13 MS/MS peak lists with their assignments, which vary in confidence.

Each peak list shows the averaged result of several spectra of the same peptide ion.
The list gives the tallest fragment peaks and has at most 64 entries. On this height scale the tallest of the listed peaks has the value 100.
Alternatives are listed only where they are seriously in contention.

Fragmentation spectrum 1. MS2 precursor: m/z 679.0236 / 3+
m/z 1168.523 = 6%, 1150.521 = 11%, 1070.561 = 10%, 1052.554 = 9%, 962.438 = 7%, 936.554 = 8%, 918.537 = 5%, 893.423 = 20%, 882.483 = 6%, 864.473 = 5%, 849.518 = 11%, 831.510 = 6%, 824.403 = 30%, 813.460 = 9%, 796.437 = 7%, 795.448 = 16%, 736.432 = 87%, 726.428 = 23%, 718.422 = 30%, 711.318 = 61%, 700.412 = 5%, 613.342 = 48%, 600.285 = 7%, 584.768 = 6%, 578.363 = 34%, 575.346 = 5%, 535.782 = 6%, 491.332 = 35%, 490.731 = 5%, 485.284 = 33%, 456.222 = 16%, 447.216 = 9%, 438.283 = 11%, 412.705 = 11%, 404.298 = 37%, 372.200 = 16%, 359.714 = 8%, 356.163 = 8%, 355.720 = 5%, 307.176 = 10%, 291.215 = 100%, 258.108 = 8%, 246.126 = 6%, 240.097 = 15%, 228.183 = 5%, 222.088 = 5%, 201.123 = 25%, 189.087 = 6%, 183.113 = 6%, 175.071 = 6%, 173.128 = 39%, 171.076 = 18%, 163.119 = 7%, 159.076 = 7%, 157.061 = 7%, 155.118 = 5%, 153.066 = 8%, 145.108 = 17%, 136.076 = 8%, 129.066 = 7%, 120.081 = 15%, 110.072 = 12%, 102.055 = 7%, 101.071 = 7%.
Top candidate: [iTRAQ4plex]-TGS[Phospho]LQLSSTSIGTSSLK[iTRAQ4plex] (fairly high); else [iTRAQ4plex]-T[Phospho]GSLQLSSTSIGTSSLK[iTRAQ4plex] (very low)
Peak identities, assuming the first:
y1	291.215
y2	404.298
y3	491.332
y4	578.363
y6	736.432
y7	849.518
y8	936.554
b5	711.318
b6	824.403
y6-H2O	718.422
y6-H2O^2+	359.714
y7-H2O	831.510
y8-H2O	918.537
b3-H3PO4	372.200
b4-H3PO4	485.284
b5-H3PO4	613.342
b6-H3PO4	726.428
b7-H3PO4	813.460
b7-H2O	893.423
internal-SS-H2O	157.061
internal-GT	159.076
internal-ST-H2O	171.076
internal-LS-CO	173.128
internal-SS	175.071
internal-LS-H2O	183.113
internal-ST	189.087
internal-LS	201.123
immonium Q	101.071
cleaved tag	145.108

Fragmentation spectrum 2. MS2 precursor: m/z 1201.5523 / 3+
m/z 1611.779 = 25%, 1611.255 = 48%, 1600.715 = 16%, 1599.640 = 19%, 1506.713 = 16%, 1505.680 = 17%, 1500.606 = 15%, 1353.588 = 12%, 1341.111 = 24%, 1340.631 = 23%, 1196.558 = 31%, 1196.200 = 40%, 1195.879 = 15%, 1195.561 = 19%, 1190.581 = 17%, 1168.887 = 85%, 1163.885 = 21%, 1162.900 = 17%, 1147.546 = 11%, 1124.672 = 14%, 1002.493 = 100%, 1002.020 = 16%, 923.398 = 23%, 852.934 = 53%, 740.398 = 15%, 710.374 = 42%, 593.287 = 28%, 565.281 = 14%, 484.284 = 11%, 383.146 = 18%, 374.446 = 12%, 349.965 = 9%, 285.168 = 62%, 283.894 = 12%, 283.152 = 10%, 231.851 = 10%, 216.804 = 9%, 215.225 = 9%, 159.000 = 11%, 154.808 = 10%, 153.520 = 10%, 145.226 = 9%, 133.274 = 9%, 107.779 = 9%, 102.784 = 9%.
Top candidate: [iTRAQ4plex]-AS[Phospho]PITNDGEDEFVPSDGLDK[iTRAQ4plex]DEYAFSSGK[iTRAQ4plex] (fairly high)
Peak identities:
y6	740.398
y9	1147.546
y10^2+	710.374
y13^2+	852.934
y16^2+	1002.493
y22^2+	1340.631
y25^2+	1505.680
b2	383.146
b4	593.287
b7	923.398
b12	1500.606
b13	1599.640
y9-H2O^2+	565.281
b2-H3PO4	285.168
precursor-H3PO4^3+	1168.887
precursor-H2O^3+	1195.561
precursor-NH3^3+	1195.879
precursor-NH3^3+ isotope	1196.200
y22^2+ isotope	1341.111

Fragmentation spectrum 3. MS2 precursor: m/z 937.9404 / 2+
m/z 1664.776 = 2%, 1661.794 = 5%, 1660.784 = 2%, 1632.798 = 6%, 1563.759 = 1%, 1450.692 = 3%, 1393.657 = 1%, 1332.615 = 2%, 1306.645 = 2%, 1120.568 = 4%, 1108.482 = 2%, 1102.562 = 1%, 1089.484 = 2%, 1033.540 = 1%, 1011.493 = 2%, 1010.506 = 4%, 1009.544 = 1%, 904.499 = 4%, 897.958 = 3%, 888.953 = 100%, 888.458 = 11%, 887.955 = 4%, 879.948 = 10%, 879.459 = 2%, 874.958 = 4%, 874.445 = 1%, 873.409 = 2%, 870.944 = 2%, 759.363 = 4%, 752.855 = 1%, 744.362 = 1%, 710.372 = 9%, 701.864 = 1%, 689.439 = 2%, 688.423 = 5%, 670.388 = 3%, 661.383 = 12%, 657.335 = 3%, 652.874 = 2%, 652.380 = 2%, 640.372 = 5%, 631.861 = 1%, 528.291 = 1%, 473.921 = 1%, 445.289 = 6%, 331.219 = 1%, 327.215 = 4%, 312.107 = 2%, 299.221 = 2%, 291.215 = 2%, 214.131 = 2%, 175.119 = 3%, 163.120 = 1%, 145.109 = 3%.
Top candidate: [iTRAQ4plex]-S[Phospho]LGSGESESESRPGK[iTRAQ4plex] (high)
Peak identities:
y1	291.215
y3	445.289
y5	688.423
y7	904.499
y8	1033.540
y9	1120.568
y11	1306.645
y12	1393.657
y13	1450.692
y14	1563.759
b1	312.107
y9-H2O	1102.562
b2-H3PO4	327.215
b5-H3PO4	528.291
b6-H3PO4	657.335
b7-H3PO4	744.362
b8-H3PO4	873.409
b10-H3PO4	1089.484
b12-H3PO4	1332.615
precursor-H3PO4^2+	888.953
cleaved tag	145.109
y5 isotope	689.439

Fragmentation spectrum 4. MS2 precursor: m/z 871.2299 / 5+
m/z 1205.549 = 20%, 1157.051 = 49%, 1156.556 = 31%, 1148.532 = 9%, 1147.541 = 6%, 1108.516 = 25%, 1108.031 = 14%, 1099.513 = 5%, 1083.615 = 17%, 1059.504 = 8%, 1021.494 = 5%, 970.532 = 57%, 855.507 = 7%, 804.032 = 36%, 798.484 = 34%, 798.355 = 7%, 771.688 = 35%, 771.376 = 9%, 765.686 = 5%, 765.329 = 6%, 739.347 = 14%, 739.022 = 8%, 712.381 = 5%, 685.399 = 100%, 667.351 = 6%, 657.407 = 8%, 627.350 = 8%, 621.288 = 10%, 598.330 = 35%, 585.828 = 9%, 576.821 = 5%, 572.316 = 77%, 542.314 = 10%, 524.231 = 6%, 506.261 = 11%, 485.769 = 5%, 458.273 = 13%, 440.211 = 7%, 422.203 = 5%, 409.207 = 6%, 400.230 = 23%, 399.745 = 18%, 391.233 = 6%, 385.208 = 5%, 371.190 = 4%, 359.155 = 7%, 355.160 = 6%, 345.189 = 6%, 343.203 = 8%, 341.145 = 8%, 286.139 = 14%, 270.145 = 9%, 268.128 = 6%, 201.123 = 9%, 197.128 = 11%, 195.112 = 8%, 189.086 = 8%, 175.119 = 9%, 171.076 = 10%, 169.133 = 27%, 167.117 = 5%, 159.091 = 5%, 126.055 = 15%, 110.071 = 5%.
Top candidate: [iTRAQ4plex]-EALNIIGDISTSTVSTPVPPPVDDTWLQNTSGHS[Phospho]PTPQR (fairly high)
Peak identities:
y1	175.119
y3	400.230
y5	598.330
y6	765.329
y20^3+	771.688
y21^2+	1205.549
y21^3+	804.032
b2	345.189
b3	458.273
b4	572.316
b5	685.399
b6	798.484
b7	855.507
b8	970.532
b9	1083.615
y6-H3PO4	667.351
y19-H3PO4^2+	1059.504
y20-H3PO4^2+	1108.031
y21-H3PO4^2+	1156.556
a5	657.407
internal-PP-CO	167.117
internal-PV-CO	169.133
internal-ST-H2O	171.076
internal-ST	189.086
internal-PP	195.112
internal-PV	197.128
internal-IS	201.123
internal-IGD	286.139
internal-VSTP	385.208
internal-PVPP	391.233
internal-PPVD	409.207
internal-PPPVD	506.261
internal-PPVDD	524.231
internal-PPPVDD	621.288
immonium H	110.071
immonium W	159.091
y20-H3PO4^2+ isotope	1108.516
y21-H3PO4^2+ isotope	1157.051

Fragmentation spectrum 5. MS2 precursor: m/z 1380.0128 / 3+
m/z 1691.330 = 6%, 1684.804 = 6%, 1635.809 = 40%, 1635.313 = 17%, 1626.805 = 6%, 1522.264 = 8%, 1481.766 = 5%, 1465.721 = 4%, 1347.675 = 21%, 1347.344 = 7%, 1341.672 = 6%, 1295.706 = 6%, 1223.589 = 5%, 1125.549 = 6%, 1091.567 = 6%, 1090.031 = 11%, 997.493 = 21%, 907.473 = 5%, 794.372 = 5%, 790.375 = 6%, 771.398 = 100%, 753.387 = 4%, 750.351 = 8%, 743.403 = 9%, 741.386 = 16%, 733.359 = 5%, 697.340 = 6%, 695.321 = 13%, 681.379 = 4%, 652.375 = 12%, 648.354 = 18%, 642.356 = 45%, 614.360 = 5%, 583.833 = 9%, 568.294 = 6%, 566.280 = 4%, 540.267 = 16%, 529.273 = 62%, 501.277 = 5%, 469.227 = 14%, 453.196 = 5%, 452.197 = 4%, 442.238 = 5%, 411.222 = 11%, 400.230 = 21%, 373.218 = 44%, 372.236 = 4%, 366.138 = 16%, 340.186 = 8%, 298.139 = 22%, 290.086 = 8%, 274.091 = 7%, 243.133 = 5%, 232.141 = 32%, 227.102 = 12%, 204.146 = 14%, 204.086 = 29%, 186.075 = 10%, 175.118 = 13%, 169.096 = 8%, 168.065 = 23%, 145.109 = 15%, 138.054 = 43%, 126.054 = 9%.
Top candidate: [iTRAQ4plex]-SPAELEPEPELEVLLAPVEEAGDADEGTVTRPLS[Phospho]PTR (high)
Peak identities:
y1	175.118
y3	373.218
y6	750.351
y12^2+	697.340
y14^2+	790.375
b1	232.141
b3	400.230
b4	529.273
b5	642.356
b6	771.398
b8	997.493
b10	1223.589
b12	1465.721
y4-H3PO4	442.238
y6-H3PO4	652.375
y11-H3PO4^2+	583.833
y12-H3PO4	1295.706
y12-H3PO4^2+	648.354
y14-H3PO4	1481.766
y14-H3PO4^2+	741.386
y21-H3PO4^2+	1090.031
y22-H3PO4^2+	1125.549
y31-H3PO4^2+	1635.313
b6-H2O	753.387
a1	204.146
a3	372.236
a4	501.277
a5	614.360
a6	743.403
precursor-H3PO4^3+	1347.344
internal-PA	169.096
internal-EP	227.102
internal-EL	243.133
internal-PAE	298.139
internal-LEP	340.186
internal-PAEL	411.222
internal-EPEP	453.196
internal-ELEP	469.227
internal-PAELE	540.267
internal-PEPEL	566.280
internal-PELEV	568.294
internal-PELEVL	681.379
internal-PEPELE	695.321
cleaved tag	145.109
precursor-H3PO4^3+ isotope	1347.675
y31-H3PO4^2+ isotope	1635.809

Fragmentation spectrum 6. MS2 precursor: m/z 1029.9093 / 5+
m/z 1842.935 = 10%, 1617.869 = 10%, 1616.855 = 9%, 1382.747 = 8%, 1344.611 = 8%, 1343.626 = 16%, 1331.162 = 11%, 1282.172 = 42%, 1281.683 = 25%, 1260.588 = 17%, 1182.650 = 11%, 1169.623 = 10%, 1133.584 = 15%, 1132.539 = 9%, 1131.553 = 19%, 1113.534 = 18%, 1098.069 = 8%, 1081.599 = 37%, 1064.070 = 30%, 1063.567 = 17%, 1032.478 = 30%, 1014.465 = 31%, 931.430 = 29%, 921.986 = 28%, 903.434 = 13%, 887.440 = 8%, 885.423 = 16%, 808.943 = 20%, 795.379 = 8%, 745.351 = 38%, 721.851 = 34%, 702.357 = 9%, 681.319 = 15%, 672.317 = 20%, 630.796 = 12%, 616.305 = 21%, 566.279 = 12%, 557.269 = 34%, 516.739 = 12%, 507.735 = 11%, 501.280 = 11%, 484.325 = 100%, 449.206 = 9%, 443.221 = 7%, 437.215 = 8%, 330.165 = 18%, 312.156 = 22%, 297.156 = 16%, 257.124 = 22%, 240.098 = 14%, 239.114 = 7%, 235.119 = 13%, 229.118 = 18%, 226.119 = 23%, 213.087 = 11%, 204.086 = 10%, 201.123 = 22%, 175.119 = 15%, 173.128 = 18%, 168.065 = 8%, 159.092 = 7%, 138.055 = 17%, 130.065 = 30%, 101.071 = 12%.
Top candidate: [iTRAQ4plex]-EQVDEWTVETVEVVNSLQQQPQAAS[Phospho]PSVPEPHSLTPVAQSDPLVR (fairly high)
Peak identities:
y1	175.119
y4	484.325
y10	1081.599
y11	1182.650
y15^2+	808.943
y17^2+	921.986
y20^2+	1063.567
y25^3+	887.440
b3	501.280
b4	616.305
b5	745.351
b6	931.430
b7	1032.478
b8	1131.553
b9	1260.588
y21-H3PO4^2+	1098.069
y22-H3PO4^2+	1133.584
y25-H3PO4^2+	1281.683
b7-H2O	1014.465
b8-H2O	1113.534
b10-H2O	1343.626
b10-NH3	1344.611
a6	903.434
internal-TV-CO	173.128
internal-TV	201.123
internal-DP	213.087
internal-QP	226.119
internal-VE	229.118
internal-PH	235.119
internal-QQ	257.124
internal-PQA	297.156
internal-TVE-H2O	312.156
internal-TVE	330.165
internal-NSLQ	443.221
immonium Q	101.071
immonium W	159.092
y20^2+ isotope	1064.070
b8 isotope	1132.539
y25-H3PO4^2+ isotope	1282.172

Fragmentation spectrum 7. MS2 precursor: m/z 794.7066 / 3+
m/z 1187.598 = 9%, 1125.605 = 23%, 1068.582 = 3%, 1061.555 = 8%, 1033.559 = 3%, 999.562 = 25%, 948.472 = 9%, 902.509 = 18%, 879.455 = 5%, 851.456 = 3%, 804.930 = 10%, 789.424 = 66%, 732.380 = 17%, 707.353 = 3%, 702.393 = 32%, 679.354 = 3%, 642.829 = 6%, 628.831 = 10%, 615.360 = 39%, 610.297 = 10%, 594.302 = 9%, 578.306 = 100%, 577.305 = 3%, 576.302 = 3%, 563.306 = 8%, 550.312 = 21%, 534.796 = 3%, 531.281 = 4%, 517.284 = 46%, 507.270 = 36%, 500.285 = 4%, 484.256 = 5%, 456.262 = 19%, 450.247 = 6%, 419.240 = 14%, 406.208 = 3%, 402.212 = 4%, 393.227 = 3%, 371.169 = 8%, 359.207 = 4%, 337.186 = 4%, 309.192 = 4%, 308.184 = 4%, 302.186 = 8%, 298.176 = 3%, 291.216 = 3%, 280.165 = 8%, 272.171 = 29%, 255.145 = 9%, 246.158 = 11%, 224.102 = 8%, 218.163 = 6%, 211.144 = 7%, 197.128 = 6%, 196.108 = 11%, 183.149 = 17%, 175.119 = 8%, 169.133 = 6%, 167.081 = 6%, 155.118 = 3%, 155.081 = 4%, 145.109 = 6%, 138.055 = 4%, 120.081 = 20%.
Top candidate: [iTRAQ4plex]-TFGGAPGFS[Phospho]LGS[Phospho]PLSSPVFPR (high)
Peak identities:
y1	175.119
y2	272.171
y3	419.240
y5	615.360
y5^2+	308.184
y6	702.393
y7	789.424
y8	902.509
y9	999.562
y9^2+	500.285
b1	246.158
b2	393.227
b3	450.247
b4	507.270
b5	578.306
b7	732.380
b8	879.455
y2-NH3	255.145
y3-NH3	402.212
y10-H3PO4	1068.582
y10-H3PO4^2+	534.796
y11-H3PO4	1125.605
y11-H3PO4^2+	563.306
b9-H3PO4	948.472
b10-H3PO4	1061.555
a1	218.163
a5	550.312
a8	851.456
internal-PG	155.081
internal-PV-CO	169.133
internal-PL-CO	183.149
internal-PV	197.128
internal-PL	211.144
internal-PLS-H2O	280.165
internal-PLS	298.176
immonium F	120.081
cleaved tag	145.109

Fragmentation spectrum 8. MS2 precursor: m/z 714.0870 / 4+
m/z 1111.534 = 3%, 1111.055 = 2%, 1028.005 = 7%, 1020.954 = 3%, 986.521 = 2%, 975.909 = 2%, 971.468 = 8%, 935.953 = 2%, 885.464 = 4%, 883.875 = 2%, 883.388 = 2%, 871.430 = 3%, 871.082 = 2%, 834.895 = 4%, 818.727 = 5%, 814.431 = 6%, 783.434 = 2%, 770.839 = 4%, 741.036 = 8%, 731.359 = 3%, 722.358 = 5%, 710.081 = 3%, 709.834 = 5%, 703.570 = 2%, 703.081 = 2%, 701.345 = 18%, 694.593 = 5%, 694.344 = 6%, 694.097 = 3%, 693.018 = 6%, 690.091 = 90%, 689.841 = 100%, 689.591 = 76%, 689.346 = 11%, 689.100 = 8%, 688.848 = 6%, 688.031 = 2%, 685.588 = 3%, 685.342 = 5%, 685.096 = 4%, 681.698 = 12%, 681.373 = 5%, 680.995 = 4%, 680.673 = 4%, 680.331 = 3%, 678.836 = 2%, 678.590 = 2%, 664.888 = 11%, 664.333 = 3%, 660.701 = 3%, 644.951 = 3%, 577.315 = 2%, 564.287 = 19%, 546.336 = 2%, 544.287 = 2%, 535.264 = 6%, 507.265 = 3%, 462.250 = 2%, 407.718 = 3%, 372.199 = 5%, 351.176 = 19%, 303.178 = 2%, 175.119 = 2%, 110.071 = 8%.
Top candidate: [iTRAQ4plex]-SAS[Phospho]YPC[Carbamidomethyl]ATPRPGAPETTALHGGFQR (medium); else [iTRAQ4plex]-S[Phospho]ASYPC[Carbamidomethyl]ATPRPGAPETTALHGGFQR (very low); else [iTRAQ4plex]-SASYPC[Carbamidomethyl]AT[Phospho]PRPGAPETTALHGGFQR (very low)
Peak identities, assuming the first:
y1	175.119
y4	507.265
y5	564.287
y6	701.345
y6^2+	351.176
y7	814.431
y7^2+	407.718
y8	885.464
y9	986.521
y10^2+	544.287
y21^2+	1111.055
y21^3+	741.036
b2	303.178
b13^2+	770.839
b15^2+	883.875
b3-H3PO4	372.199
b4-H3PO4	535.264
b15-H3PO4^2+	834.895
b17-H3PO4^2+	935.953
b18-H3PO4^2+	971.468
b19-H3PO4^2+	1028.005
precursor-H3PO4^4+	689.591
precursor-NH3^4+	709.834
immonium H	110.071
precursor-H3PO4^4+ isotope	689.841
precursor-H3PO4^4+ 2nd isotope	690.091
precursor-NH3^4+ isotope	710.081

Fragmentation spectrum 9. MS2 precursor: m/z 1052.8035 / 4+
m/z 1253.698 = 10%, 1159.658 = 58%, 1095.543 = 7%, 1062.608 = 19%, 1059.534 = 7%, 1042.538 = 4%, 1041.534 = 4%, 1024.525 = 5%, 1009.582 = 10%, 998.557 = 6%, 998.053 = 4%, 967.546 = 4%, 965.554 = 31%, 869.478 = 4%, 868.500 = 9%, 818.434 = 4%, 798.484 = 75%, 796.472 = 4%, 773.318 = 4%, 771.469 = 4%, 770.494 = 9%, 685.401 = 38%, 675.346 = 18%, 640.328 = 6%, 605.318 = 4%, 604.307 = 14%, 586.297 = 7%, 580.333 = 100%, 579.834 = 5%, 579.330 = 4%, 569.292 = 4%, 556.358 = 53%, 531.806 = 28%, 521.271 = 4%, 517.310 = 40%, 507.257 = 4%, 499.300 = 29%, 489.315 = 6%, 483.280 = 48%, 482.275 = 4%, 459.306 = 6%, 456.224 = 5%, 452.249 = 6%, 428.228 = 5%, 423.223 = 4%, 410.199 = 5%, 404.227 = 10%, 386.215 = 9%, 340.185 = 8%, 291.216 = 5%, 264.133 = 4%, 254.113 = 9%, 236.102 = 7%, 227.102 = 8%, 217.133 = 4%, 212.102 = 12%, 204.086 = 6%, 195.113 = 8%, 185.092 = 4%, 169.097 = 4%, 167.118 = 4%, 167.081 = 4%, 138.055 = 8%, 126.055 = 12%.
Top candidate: [iTRAQ4plex]-TASLPAIPNPFPELTGAAPGS[Phospho]PPSVAPSSLPPPPSQPPAK[iTRAQ4plex] (medium); else [iTRAQ4plex]-TASLPAIPNPFPELT[Phospho]GAAPGSPPSVAPSSLPPPPSQPPAK[iTRAQ4plex] (very low); else [iTRAQ4plex]-TASLPAIPNPFPELTGAAPGSPPS[Phospho]VAPSSLPPPPSQPPAK[iTRAQ4plex] (very low); else [iTRAQ4plex]-TASLPAIPNPFPELTGAAPGSPPSVAPS[Phospho]SLPPPPSQPPAK[iTRAQ4plex] (very low)
Peak identities, assuming the first:
y1	291.216
y3	459.306
y4	556.358
y7	868.500
y8	965.554
y8^2+	483.280
y9	1062.608
y9^2+	531.806
y10	1159.658
y10^2+	580.333
y19^2+	998.053
b3	404.227
b4	517.310
b6	685.401
b7	798.484
b9	1009.582
b11	1253.698
b4-H2O	499.300
a4	489.315
a7	770.494
internal-PS-H2O	167.081
internal-PP-CO	167.118
internal-PA	169.097
internal-PS	185.092
internal-PP	195.113
internal-PN	212.102
internal-PE	227.102
internal-PEL	340.185
internal-PPSQ	410.199
internal-PPSVA	452.249
internal-PNPF	456.224
internal-PPPSQ	507.257
internal-PELTGA	569.292
internal-PPPPSQ	604.307
internal-PPPPSQ isotope	605.318
y19^2+ isotope	998.557

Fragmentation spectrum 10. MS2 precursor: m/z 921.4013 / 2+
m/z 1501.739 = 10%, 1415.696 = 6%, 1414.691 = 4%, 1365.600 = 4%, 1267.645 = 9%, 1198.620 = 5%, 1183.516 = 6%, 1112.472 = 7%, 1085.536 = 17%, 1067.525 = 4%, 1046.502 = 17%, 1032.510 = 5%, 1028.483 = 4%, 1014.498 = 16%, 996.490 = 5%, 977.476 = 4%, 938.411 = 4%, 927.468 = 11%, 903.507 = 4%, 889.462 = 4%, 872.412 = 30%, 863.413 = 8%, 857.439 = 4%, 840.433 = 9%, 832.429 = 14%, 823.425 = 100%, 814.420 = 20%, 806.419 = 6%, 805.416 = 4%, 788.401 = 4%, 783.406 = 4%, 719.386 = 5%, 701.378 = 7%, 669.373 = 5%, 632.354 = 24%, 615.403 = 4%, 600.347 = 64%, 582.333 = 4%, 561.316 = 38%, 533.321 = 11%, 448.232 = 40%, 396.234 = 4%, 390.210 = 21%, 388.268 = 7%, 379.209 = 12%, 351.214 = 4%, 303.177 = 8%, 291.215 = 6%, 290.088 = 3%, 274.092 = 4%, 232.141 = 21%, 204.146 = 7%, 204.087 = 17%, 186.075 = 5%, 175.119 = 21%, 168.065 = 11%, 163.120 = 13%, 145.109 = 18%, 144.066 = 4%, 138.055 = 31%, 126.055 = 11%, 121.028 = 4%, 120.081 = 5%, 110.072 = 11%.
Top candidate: [iTRAQ4plex]-SFS[Phospho]LASSGNS[Phospho]PISQR (high)
Peak identities:
y1	175.119
y2	303.177
y3	390.210
y5	600.347
y8	938.411
y10	1112.472
y11	1183.516
b1	232.141
b2	379.209
y5-H2O	582.333
y6-H3PO4	669.373
y7-H3PO4	783.406
y8-H3PO4	840.433
y9-H3PO4	927.468
y10-H3PO4	1014.498
y11-H3PO4	1085.536
y12-H3PO4	1198.620
b3-H3PO4	448.232
b4-H3PO4	561.316
b5-H3PO4	632.354
b6-H3PO4	719.386
b7-H3PO4	806.419
b9-H3PO4	977.476
a1	204.146
a2	351.214
precursor-H3PO4^2+	872.412
immonium F	120.081
cleaved tag	145.109

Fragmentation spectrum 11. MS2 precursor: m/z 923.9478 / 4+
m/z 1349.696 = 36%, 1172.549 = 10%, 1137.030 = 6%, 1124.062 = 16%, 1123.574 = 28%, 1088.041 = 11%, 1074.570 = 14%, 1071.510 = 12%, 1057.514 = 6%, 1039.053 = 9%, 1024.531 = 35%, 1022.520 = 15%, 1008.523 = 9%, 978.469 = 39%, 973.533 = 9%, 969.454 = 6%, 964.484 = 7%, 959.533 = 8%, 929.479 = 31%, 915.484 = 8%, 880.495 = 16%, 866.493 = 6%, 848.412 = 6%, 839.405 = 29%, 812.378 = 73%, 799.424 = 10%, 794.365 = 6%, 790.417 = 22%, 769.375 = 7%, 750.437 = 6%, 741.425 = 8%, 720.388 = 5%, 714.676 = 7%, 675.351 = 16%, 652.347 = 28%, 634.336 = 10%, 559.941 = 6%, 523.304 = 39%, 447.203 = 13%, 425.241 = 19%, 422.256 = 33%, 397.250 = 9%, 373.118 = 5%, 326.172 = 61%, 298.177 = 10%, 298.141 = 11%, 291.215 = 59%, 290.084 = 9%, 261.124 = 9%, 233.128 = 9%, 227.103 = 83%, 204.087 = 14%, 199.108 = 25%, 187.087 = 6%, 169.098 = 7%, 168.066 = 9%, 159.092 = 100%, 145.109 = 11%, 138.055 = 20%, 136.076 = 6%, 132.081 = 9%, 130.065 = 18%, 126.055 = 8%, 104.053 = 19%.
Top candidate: [iTRAQ4plex]-T[Phospho]LQK[iTRAQ4plex]RDS[Phospho]FIGTPYWMAPEVVLC[Carbamidomethyl]ETMK[iTRAQ4plex] (fairly high); else [iTRAQ4plex]-TLQK[iTRAQ4plex]RDS[Phospho]FIGT[Phospho]PYWMAPEVVLC[Carbamidomethyl]ETMK[iTRAQ4plex] (very low)
Peak identities, assuming the first:
y1	291.215
y2	422.256
y3	523.304
y4	652.347
y5	812.378
y7	1024.531
y10	1349.696
y10^2+	675.351
b9^2+	769.375
b11^2+	848.412
b13^2+	978.469
b14^2+	1071.510
b14^3+	714.676
b15^2+	1137.030
b16^2+	1172.549
y4-H2O	634.336
y5-H2O	794.365
b9-H3PO4^2+	720.388
b11-H3PO4^2+	799.424
b11-H2O^2+	839.405
b13-H3PO4^2+	929.479
b14-H3PO4^2+	1022.520
b15-H3PO4^2+	1088.041
internal-AP	169.098
internal-TP	199.108
internal-PE	227.103
internal-PY-CO	233.128
internal-PY	261.124
internal-C[Carbamidomethyl]E	290.084
internal-APE	298.141
internal-PEV	326.172
internal-PEVV	425.241
internal-PYW	447.203
immonium M	104.053
immonium Y	136.076
immonium W	159.092
cleaved tag	145.109

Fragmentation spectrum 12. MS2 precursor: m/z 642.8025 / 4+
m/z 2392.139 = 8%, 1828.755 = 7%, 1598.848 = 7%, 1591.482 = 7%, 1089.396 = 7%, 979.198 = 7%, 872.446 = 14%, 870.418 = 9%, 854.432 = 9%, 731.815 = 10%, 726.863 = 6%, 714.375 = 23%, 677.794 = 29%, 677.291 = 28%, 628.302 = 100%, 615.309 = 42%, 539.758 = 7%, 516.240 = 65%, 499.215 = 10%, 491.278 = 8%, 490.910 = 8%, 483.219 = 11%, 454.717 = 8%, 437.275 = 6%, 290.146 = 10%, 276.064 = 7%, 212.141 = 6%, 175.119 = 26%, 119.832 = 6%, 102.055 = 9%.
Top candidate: [iTRAQ4plex]-SRQPS[Phospho]GAGLC[Carbamidomethyl]DITEGTVVPEDR (low); else [iTRAQ4plex]-S[Phospho]RQPSGAGLC[Carbamidomethyl]DITEGTVVPEDR (low)
Peak identities, assuming the first:
y1	175.119
y2	290.146
y4	516.240
y5	615.309
y6	714.375
y8	872.446
b8^2+	483.219
b9^2+	539.758
b11^2+	677.291
y4-NH3	499.215
y8-H2O	854.432
b11-H3PO4^2+	628.302
internal-C[Carbamidomethyl]D	276.064
immonium E	102.055
b11^2+ isotope	677.794

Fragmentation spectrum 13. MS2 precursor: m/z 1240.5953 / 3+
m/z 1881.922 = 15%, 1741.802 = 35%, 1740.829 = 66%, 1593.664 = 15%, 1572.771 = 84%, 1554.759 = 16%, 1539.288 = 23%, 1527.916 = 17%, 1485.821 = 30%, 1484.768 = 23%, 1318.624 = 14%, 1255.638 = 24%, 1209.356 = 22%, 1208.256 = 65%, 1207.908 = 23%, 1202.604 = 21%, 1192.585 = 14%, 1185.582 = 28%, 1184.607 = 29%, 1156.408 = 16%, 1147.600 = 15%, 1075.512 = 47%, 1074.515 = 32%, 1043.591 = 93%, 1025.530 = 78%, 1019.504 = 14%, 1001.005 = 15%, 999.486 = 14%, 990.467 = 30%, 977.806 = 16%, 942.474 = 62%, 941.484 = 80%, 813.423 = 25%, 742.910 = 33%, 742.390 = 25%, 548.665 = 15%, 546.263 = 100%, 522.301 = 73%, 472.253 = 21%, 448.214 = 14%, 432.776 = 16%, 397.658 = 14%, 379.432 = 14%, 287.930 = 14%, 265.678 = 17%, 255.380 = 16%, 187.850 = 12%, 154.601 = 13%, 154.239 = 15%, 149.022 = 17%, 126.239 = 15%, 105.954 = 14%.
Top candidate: [iTRAQ4plex]-GNTEPVAELEATTDPAPC[Carbamidomethyl]AS[Phospho]PSSAVPTTK[iTRAQ4plex]PAER (fairly high)
Peak identities:
y4	472.253
y8	1043.591
y8^2+	522.301
y13	1484.768
y13^2+	742.910
y17^2+	990.467
y19^2+	1074.515
y28^2+	1539.288
b4	546.263
b6	742.390
b7	813.423
b8	942.474
b10	1184.607
b11	1255.638
b14	1572.771
b16	1740.829
y17-H3PO4	1881.922
y17-H3PO4^2+	941.484
y19-H3PO4^2+	1025.530
b14-H2O	1554.759
precursor-H3PO4^3+	1207.908
precursor-H3PO4^3+ isotope	1208.256

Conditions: In terms of species, the sample is from Mus musculus. Fragmentation was done with HCD.